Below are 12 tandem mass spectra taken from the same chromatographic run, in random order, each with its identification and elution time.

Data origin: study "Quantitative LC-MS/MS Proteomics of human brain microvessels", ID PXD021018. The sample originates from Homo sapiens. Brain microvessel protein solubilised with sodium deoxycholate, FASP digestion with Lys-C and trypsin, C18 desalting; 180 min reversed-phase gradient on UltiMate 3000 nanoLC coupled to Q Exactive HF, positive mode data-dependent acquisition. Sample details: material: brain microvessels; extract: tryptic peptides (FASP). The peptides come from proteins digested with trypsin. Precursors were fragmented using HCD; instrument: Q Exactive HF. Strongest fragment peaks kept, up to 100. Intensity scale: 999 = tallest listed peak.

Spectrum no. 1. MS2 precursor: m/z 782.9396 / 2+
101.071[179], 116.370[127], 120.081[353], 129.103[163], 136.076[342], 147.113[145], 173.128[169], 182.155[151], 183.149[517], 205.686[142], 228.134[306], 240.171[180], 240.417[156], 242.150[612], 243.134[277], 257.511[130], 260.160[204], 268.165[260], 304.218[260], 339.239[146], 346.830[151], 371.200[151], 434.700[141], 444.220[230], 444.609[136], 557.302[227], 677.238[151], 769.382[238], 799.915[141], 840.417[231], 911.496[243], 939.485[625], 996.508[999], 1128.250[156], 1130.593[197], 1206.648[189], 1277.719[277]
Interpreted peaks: 260.160: y2 +QL, 444.220: b4, 557.302: b5 +L, 769.382: b7 +PD, 840.417: b8 +A, 939.485: b9 +V, 996.508: b10 +G, 1206.648: b12 +PI, 242.150: y2-H2O, 243.134: y2-NH3, 911.496: a9, 228.134: internal AVG, 268.165: internal GPI, 101.071: imm Q
Rank 1: RSAELPDAVGPIVQL
Reliability: 99%
Runners-up: n/a
Recorded at 137.0 min

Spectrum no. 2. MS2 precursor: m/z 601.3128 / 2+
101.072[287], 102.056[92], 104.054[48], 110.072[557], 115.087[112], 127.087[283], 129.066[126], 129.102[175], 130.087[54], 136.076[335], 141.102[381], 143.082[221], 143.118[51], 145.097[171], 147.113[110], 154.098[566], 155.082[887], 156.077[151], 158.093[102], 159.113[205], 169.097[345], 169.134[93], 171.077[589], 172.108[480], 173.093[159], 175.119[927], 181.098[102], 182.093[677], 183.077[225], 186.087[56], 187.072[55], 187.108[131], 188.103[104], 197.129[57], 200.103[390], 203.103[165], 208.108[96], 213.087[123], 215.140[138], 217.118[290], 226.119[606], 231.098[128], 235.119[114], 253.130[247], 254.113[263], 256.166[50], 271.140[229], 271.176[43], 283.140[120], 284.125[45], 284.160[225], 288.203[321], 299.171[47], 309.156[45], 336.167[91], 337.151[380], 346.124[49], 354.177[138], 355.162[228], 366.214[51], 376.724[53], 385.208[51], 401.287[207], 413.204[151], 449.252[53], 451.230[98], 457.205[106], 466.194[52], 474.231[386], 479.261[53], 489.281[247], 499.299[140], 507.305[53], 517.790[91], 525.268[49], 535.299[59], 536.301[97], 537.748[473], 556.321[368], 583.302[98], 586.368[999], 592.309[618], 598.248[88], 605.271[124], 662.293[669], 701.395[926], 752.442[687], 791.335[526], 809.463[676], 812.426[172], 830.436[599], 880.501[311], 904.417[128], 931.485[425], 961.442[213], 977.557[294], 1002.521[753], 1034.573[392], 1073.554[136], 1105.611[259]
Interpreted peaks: 175.119: y1 +R, 288.203: y2 +L, 401.287: y3 +L, 586.368: y5 +GQ, 701.395: y6 +D, 830.436: y7 +E, 931.485: y8 +T, 1002.521: y9 +A, 1073.554: y10 +A, 200.103: b2 +QA, 271.140: b3 +A, 158.093: y1-NH3, 271.176: y2-NH3, 812.426: y7-H2O, 182.093: b2-H2O, 183.077: b2-NH3, 253.130: b3-H2O, 254.113: b3-NH3, 354.177: b4-H2O, 355.162: b4-NH3, 598.248: b6-H2O, 101.072: a1, 172.108: a2, 592.309: p-H2O++, 299.171: internal GQL, 346.124: internal TED, 102.056: imm E
Rank 1: QAATEDGQLLR
Reliability: 99%
Runners-up: n/a
Recorded at 24.0 min

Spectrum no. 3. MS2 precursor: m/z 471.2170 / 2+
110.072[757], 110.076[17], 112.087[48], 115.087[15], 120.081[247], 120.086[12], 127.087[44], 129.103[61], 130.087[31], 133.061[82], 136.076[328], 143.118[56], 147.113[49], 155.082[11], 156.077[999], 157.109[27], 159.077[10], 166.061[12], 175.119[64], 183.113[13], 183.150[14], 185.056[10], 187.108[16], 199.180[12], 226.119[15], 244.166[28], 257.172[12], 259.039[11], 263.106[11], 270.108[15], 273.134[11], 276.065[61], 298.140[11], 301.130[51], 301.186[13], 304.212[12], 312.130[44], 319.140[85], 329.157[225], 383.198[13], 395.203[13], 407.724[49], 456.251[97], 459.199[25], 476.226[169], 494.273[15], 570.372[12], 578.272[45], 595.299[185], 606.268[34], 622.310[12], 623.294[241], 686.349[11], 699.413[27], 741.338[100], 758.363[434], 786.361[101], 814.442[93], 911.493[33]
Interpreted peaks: 156.077: y1 +H, 319.140: y2 +Y, 329.157: b3 +RGD, 476.226: b4 +F, 623.294: b5 +F, 786.361: b6 +Y, 301.130: y2-H2O, 312.130: b3-NH3, 459.199: b4-NH3, 606.268: b5-NH3, 595.299: a5, 758.363: a6, 110.072: imm H, 112.087: imm R-NH3, 120.081: imm F, 136.076: imm Y
Rank 1: RGDFFYH
Reliability: 90%
Runners-up: n/a
Recorded at 27.4 min

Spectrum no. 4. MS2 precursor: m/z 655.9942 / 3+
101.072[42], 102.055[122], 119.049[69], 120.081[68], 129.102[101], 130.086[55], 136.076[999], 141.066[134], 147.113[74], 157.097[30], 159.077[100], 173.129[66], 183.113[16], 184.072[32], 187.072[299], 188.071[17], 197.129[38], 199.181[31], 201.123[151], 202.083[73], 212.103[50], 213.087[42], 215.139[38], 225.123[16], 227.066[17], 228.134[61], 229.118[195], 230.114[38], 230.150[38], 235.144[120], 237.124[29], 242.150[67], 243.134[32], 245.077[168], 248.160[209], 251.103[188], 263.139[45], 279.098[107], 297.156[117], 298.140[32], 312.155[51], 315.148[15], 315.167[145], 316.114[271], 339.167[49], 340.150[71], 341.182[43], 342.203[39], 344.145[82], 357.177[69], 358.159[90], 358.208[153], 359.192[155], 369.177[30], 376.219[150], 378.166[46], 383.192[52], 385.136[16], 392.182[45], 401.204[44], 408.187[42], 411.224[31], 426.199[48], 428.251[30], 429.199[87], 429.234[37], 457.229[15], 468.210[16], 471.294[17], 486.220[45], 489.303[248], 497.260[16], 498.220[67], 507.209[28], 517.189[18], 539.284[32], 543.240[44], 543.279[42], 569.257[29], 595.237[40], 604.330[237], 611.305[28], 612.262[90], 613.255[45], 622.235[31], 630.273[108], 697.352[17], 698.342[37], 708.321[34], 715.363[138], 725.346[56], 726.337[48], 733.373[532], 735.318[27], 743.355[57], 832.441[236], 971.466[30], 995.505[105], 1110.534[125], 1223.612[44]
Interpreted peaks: 147.113: y1 +K, 248.160: y2 +T, 376.219: y3 +Q, 489.303: y4 +I, 604.330: y5 +D, 733.373: y6 +E, 832.441: y7 +V, 995.505: y8 +Y, 1110.534: y9 +D, 1223.612: y10 +I, 187.072: b2 +AD, 316.114: b3 +E, 429.199: b4 +I, 543.240: b5 +N, 630.273: b6 +S, 743.355: b7 +I, 971.466: b9 +ID, 129.102: y1-H2O, 130.086: y1-NH3, 230.150: y2-H2O, 358.208: y3-H2O, 359.192: y3-NH3, 471.294: y4-H2O, 715.363: y6-H2O, 612.262: b6-H2O, 725.346: b7-H2O, 726.337: b7-NH3, 159.077: a2, 401.204: a4, 173.129: internal SI-CO, 183.113: internal SI-H2O, 184.072: internal NS-H2O, 201.123: internal SI, 202.083: internal NS, 212.103: internal QT-H2O, 215.139: internal EI-CO, 225.123: internal EI-H2O, 227.066: internal DE-H2O, 228.134: internal IN, 229.118: internal ID, 230.114: internal QT, 235.144: internal YV-CO, 242.150: internal IQ, 243.134: internal EI, 245.077: internal DE, 251.103: internal DY-CO, 263.139: internal YV, 279.098: internal DY, 297.156: internal INS-H2O, 315.167: internal INS, 339.167: internal EIN-H2O, 340.150: internal DEI-H2O, 342.203: internal IID, 344.145: internal VED, 357.177: internal EIN, 358.159: internal DEI, 378.166: internal DYV, 392.182: internal IDY, 428.251: internal INSI, 429.234: internal SIID, 457.229: internal VEDI, 486.220: internal EDIQ, 507.209: internal DYVE, 101.072: imm Q, 102.055: imm E, 136.076: imm Y
Rank 1: ADEINSIIDYVEDIQTK
Reliability: 99%
Runners-up: n/a
Recorded at 171.3 min

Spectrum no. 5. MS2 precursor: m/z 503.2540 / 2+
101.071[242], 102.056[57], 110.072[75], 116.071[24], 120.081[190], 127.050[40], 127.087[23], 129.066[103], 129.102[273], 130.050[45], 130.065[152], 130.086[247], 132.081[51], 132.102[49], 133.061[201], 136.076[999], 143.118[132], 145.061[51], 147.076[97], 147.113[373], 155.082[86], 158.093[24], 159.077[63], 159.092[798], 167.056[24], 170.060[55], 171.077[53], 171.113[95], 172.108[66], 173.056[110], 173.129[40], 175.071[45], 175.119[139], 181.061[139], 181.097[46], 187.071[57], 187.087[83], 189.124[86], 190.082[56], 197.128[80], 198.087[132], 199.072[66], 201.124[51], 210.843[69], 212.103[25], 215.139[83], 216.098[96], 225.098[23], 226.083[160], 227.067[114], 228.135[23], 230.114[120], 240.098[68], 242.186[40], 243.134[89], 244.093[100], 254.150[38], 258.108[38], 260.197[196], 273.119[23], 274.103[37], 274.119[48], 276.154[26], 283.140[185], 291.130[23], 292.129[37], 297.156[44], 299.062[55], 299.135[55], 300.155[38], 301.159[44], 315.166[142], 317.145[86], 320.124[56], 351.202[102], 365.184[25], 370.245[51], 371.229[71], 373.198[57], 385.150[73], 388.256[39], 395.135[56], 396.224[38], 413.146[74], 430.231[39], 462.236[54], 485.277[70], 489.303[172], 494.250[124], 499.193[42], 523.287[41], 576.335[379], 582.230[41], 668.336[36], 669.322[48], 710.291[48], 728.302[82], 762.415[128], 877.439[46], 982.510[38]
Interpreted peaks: 147.113: y1 +K, 260.197: y2 +I, 388.256: y3 +Q, 489.303: y4 +T, 576.335: y5 +S, 762.415: y6 +W, 877.439: y7 +D, 244.093: b2 +QD, 129.102: y1-H2O, 130.086: y1-NH3, 242.186: y2-H2O, 370.245: y3-H2O, 371.229: y3-NH3, 373.198: y6-NH3++, 226.083: b2-H2O, 227.067: b2-NH3, 413.146: b3-NH3, 499.193: b4-H2O, 728.302: b6-H2O, 101.071: a1, 216.098: a2, 494.250: p-H2O++, 299.135: internal STQ-H2O, 317.145: internal STQ, 430.231: internal STQI, 159.092: imm W
Rank 1: QDWSTQIK
Reliability: 99%
Runners-up: n/a
Recorded at 30.1 min

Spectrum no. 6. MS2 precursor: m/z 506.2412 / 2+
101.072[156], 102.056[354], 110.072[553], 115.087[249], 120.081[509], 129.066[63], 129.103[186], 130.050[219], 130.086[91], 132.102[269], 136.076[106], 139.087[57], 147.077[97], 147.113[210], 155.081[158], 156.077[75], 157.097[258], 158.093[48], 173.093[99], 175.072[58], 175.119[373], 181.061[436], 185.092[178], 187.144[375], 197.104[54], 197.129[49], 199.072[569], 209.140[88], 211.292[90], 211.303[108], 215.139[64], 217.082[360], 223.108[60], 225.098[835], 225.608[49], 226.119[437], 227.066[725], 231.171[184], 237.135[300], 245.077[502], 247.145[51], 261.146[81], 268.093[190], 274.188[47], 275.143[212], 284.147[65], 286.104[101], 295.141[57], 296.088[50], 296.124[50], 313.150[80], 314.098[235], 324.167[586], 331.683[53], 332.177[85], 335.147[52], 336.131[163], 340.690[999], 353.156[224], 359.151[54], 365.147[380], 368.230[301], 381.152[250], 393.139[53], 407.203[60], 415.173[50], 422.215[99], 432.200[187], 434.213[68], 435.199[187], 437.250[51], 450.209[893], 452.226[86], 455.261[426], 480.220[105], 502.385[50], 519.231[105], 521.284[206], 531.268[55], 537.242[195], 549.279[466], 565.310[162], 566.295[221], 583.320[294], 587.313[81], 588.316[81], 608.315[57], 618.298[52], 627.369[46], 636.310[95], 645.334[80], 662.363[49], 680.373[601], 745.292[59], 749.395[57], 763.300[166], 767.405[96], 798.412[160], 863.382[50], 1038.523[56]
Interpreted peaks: 132.102: y1 +L, 231.171: y2 +V, 368.230: y3 +H, 455.261: y4 +S, 583.320: y5 +Q, 680.373: y6 +P, 340.690: y6++, 767.405: y7 +S, 245.077: b2 +ED, 437.250: y4-H2O, 565.310: y5-H2O, 566.295: y5-NH3, 662.363: y6-H2O, 331.683: y6-H2O++, 332.177: y6-NH3++, 749.395: y7-H2O, 227.066: b2-H2O, 314.098: b3-H2O, 763.300: b7-H2O, 102.056: a1, 217.082: a2, 295.141: internal SPQ-H2O, 313.150: internal SPQ, 324.167: internal SHV, 335.147: internal QSH-H2O, 353.156: internal QSH, 450.209: internal PQSH, 452.226: internal QSHV, 549.279: internal PQSHV, 101.072: imm Q, 110.072: imm H
Rank 1: EDSPQSHVL
Reliability: 99%
Runners-up: n/a
Recorded at 21.4 min

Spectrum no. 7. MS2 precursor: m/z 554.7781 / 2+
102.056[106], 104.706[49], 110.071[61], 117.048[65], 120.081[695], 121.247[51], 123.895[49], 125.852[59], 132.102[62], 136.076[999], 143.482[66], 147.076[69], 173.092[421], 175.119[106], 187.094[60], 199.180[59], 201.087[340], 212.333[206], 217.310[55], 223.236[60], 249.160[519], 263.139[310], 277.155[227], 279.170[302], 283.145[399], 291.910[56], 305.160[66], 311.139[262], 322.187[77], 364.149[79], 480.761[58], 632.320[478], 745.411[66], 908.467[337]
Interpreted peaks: 175.119: y1 +R, 322.187: y2 +F, 632.320: y4 +YF, 745.411: y5 +L, 908.467: y6 +Y, 201.087: b2 +AE, 364.149: b3 +Y, 305.160: y2-NH3, 173.092: a2, 249.160: internal YL-CO, 277.155: internal YL, 283.145: internal YF-CO, 311.139: internal YF, 102.056: imm E, 120.081: imm F, 136.076: imm Y
Rank 1: AEYLYFFR
Reliability: 99%
Runners-up: n/a
Recorded at 133.0 min

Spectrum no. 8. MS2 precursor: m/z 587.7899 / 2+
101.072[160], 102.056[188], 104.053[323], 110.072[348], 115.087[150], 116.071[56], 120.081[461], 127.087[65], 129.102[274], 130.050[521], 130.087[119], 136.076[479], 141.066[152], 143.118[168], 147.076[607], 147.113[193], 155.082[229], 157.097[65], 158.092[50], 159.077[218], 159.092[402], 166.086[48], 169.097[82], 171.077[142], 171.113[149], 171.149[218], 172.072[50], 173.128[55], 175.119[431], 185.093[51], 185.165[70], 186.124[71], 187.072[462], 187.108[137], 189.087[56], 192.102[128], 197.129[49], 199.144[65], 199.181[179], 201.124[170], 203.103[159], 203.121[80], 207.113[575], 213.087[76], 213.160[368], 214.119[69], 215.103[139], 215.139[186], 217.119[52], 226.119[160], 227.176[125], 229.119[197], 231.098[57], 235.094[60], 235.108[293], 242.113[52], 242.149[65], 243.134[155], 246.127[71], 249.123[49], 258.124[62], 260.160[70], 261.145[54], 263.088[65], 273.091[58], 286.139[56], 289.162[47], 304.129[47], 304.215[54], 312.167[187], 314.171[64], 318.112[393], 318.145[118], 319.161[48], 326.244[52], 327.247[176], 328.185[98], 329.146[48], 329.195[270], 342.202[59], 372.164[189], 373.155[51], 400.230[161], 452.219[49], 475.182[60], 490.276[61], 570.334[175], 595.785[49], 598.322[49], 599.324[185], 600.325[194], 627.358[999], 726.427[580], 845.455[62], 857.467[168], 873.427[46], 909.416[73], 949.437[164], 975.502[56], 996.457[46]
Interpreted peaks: 175.119: y1 +R, 329.195: y3 +PG, 400.230: y4 +A, 570.334: y6 +GL, 627.358: y7 +G, 726.427: y8 +V, 857.467: y9 +M, 187.072: b2 +GE, 318.112: b3 +M, 158.092: y1-NH3, 312.167: y3-NH3, 159.077: a2, 214.119: internal VGG, 226.119: internal APG, 242.149: internal GLA, 102.056: imm E, 104.053: imm M
Rank 1: GEMMVGGLAPGR
Reliability: 99%
Runners-up: n/a
Recorded at 51.1 min

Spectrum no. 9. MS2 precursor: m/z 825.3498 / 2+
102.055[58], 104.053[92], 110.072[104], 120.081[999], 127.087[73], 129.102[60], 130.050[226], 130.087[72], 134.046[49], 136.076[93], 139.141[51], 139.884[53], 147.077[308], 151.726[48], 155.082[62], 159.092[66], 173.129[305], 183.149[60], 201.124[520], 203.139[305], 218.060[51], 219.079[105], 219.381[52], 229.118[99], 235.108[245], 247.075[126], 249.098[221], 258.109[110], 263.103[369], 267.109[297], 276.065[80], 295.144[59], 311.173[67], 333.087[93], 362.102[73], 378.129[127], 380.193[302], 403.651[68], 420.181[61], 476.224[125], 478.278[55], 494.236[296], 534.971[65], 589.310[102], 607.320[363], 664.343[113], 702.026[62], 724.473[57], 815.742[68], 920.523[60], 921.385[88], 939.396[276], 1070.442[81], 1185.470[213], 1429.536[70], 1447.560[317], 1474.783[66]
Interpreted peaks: 203.139: y2 +IA, 267.109: b2 +EH, 380.193: b3 +I, 494.236: b4 +N, 607.320: b5 +L, 664.343: b6 +G, 939.396: b8 +C[Carbamidomethyl]D, 1070.442: b9 +M, 1185.470: b10 +D, 1447.560: b12 +FD, 249.098: b2-H2O, 476.224: b4-H2O, 589.310: b5-H2O, 921.385: b8-H2O, 102.055: a1, 201.124: internal DI-CO, 218.060: internal GC[Carbamidomethyl], 219.079: internal DM-CO, 229.118: internal DI, 235.108: internal DF-CO, 247.075: internal DM, 263.103: internal DF, 276.065: internal C[Carbamidomethyl]D, 333.087: internal GC[Carbamidomethyl]D, 362.102: internal DMD, 378.129: internal DFD, 478.278: internal HINL, 104.053: imm M, 110.072: imm H, 120.081: imm F
Rank 1: EHINLGC[Carbamidomethyl]DMDFDIA
Reliability: 99%
Runners-up: n/a
Recorded at 148.1 min

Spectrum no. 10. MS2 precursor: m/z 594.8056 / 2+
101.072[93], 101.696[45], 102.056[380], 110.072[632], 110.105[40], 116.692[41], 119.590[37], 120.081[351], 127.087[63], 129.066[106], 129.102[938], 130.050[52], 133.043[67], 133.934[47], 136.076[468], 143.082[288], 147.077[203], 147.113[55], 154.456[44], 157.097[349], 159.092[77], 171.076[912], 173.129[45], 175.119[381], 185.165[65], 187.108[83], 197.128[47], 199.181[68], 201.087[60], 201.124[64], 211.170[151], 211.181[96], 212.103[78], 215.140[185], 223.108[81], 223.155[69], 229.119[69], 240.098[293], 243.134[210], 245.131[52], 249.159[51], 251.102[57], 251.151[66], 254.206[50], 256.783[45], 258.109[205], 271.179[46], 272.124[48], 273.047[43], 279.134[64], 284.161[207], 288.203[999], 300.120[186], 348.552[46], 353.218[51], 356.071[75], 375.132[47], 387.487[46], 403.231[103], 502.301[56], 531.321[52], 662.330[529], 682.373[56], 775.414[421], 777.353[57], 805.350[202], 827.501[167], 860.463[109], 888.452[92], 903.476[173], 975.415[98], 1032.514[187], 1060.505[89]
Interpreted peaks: 175.119: y1 +R, 288.203: y2 +I, 403.231: y3 +D, 502.301: y4 +V, 662.330: y5 +C[Carbamidomethyl], 775.414: y6 +I, 903.476: y7 +Q, 1032.514: y8 +E, 157.097: b2 +GV, 271.179: y2-NH3, 129.102: a2, 375.132: internal C[Carbamidomethyl]VD, 101.072: imm Q, 102.056: imm E, 133.043: imm C(cam)
Rank 1: GVEQIC[Carbamidomethyl]VDIR
Reliability: 99%
Runners-up: n/a
Recorded at 66.4 min

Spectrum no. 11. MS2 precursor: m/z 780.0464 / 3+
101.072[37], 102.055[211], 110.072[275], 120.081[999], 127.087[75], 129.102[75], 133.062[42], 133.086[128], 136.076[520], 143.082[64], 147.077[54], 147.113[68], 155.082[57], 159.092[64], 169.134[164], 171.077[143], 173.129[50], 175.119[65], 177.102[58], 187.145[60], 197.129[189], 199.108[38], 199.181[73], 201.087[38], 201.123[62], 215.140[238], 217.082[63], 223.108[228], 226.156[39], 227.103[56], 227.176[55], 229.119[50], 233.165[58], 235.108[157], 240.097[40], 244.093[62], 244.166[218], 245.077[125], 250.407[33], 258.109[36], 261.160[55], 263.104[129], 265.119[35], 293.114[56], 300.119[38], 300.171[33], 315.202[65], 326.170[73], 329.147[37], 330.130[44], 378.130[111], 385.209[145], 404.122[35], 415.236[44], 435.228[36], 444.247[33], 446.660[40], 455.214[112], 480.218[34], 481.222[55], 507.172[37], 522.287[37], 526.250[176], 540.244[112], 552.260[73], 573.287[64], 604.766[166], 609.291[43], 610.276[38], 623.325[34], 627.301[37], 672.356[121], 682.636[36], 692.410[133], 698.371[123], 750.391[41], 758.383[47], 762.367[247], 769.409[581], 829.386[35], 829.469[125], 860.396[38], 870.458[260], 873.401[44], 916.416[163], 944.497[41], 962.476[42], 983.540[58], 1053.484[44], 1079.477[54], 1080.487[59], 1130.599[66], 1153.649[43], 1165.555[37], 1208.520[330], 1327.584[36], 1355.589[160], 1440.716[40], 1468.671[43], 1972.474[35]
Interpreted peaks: 147.113: y1 +K, 244.166: y2 +P, 315.202: y3 +A, 444.247: y4 +E, 573.287: y5 +E, 672.356: y6 +V, 769.409: y7 +P, 385.209: y7++, 870.458: y8 +T, 983.540: y9 +L, 1130.599: y10 +F, 916.416: b8, 1079.477: b9 +Y, 540.244: b9++, 1208.520: b10 +E, 604.766: b10++, 1355.589: b11 +F, 1468.671: b12 +L, 129.102: y1-H2O, 226.156: y2-H2O, 223.108: a2, 127.087: internal GP-CO, 155.082: internal GP, 169.134: internal PV-CO, 187.145: internal LT-CO, 197.129: internal PV, 199.108: internal TP, 201.087: internal EA, 201.123: internal VE-CO, 215.140: internal LT, 227.103: internal PE, 229.119: internal VE, 233.165: internal FL-CO, 261.160: internal FL, 265.119: internal EY-CO, 293.114: internal EY, 326.170: internal PVE, 330.130: internal EEA, 455.214: internal PVEE, 526.250: internal PVEEA, 102.055: imm E, 120.081: imm F, 136.076: imm Y, 1080.487: b9 isotope
Rank 1: SYGPRPEEYEFLTPVEEAPK
Reliability: 99%
Runners-up: n/a
Recorded at 115.6 min

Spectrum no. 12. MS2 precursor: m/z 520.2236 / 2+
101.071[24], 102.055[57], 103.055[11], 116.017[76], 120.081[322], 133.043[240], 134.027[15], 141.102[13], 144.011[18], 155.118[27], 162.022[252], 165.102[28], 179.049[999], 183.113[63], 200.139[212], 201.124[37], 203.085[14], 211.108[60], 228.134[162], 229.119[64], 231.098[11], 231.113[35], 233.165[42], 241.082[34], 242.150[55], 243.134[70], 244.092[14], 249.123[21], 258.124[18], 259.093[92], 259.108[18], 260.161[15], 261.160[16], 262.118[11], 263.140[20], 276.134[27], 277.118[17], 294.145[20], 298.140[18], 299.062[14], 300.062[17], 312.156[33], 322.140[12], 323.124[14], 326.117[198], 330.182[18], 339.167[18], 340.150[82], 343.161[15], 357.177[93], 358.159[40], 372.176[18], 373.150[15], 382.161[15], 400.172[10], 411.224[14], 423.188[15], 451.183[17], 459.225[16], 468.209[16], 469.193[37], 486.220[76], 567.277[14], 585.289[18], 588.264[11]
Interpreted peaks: 179.049: y1 +C[Carbamidomethyl], 326.117: y2 +F, 228.134: b2 +NL, 357.177: b3 +E, 486.220: b4 +E, 585.289: b5 +V, 211.108: b2-NH3, 339.167: b3-H2O, 340.150: b3-NH3, 468.209: b4-H2O, 469.193: b4-NH3, 567.277: b5-H2O, 200.139: a2, 201.124: internal EV-CO, 229.119: internal EV, 231.098: internal EE-CO, 241.082: internal EE-H2O, 243.134: internal LE, 249.123: internal EF-CO, 259.093: internal EE, 259.108: internal EF-H2O, 277.118: internal EF, 358.159: internal EEV, 372.176: internal LEE, 102.055: imm E, 120.081: imm F, 133.043: imm C(cam)
Rank 1: NLEEVEFC[Carbamidomethyl]
Reliability: 99%
Runners-up: n/a
Recorded at 94.6 min